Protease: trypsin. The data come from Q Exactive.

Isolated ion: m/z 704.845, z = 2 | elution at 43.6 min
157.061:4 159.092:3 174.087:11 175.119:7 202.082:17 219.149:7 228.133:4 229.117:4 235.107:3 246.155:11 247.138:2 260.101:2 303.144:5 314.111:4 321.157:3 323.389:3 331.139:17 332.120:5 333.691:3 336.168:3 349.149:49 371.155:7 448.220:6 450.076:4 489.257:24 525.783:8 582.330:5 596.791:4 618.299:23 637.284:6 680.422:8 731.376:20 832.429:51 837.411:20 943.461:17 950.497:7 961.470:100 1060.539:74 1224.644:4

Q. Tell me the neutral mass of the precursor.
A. First m/z − 1.00728, then × 2: 1407.675 Da.

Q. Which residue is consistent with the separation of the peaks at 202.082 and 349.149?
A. A residue mass of 147.068, that of phenylalanine (F), matches the observed gap of 147.067.

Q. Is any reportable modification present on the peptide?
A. None to report.

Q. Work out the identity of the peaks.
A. {"y_1": 175.119, "y_2": 246.155, "y_4": 489.257, "y_5": 618.299, "y_6": 731.376, "y_7": 832.429, "y_8": 961.470, "y_9": 1060.539, "b_2": 202.082, "b_3": 349.149, "b_4": 448.220, "y_8-18": 943.461, "b_3-18": 331.139, "b_3-17": 332.120, "a_2": 174.087, "a_3": 321.157, "VE internal": 229.117, "SF internal": 235.107, "immonium W": 159.092}

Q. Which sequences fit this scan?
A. NSFVETLEGWAR, probability 0.99

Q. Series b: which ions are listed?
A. b2, b3 and b4.

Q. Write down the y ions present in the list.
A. y1, y2, y4, y5, y6, y7, y8 and y9.

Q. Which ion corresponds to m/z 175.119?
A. m/z 175.119, ion y_1, the last residue (R), charge 1+.